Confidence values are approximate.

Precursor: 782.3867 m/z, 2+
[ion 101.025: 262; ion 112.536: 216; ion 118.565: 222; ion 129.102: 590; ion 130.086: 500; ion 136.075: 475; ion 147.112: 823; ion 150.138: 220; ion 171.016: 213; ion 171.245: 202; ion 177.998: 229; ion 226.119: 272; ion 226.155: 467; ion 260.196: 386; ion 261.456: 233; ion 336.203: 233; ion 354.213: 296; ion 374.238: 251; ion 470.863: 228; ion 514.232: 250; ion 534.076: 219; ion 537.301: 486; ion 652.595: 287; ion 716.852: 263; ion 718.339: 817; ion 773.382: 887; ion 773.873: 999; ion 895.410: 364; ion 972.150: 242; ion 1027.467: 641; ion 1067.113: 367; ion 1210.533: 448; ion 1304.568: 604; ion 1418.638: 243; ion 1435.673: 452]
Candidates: {"KPQSDIENDYNIK": "99%"}
Formula: C67H106N18O25; Monoisotopic mass: 1562.7577 Da; Mass error: +0.8 ppm; Matched intensity: 72%; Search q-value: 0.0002; Measured neutral mass: 1562.759 Da; Order taken from the database: S4-I6, E7-D9
Peak identities: {"y1-H2O": 129.102, "y1-NH3": 130.086, "immonium Y": 136.075, "y1": 147.112, "internal PQ": 226.119, "b2": 226.155, "y2": 260.196, "b3-H2O": 336.203, "b3": 354.213, "y3": 374.238, "b9++": 514.232, "y4": 537.301, "y12++": 718.339, "precursor-H2O++": 773.382, "precursor-NH3++": 773.873, "y7": 895.410, "b9": 1027.467, "b11": 1304.568, "y12-NH3": 1418.638, "y12": 1435.673}

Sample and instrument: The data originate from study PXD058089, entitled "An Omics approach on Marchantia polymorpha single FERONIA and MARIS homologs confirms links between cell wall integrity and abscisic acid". Source organism: Marchantia polymorpha. Enzymatic digestion was performed using trypsin. Setup: Q Exactive Plus, HCD.